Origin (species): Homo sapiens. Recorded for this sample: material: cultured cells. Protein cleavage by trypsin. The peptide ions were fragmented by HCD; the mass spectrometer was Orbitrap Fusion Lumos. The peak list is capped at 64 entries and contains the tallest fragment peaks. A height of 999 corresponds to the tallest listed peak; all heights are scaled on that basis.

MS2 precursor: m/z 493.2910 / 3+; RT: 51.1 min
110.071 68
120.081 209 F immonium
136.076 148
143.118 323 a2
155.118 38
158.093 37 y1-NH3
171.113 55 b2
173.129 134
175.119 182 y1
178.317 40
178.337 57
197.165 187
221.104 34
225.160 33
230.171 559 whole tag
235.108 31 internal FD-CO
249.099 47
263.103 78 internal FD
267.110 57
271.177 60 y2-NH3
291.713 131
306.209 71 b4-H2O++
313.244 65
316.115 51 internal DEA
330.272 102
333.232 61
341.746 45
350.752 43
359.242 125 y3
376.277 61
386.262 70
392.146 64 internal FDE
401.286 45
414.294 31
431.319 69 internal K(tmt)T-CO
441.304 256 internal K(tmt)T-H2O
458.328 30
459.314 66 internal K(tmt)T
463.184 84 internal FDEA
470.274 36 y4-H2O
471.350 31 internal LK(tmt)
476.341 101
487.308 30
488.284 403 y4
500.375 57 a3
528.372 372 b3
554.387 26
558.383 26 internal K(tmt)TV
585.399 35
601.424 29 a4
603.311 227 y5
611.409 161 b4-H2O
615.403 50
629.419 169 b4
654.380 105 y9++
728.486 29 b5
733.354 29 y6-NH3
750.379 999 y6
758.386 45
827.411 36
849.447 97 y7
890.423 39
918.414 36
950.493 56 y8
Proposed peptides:
* GLK(tmt)TVFDEAIR (confidence 0.99)
Theoretical neutral mass: 1476.8503 Da
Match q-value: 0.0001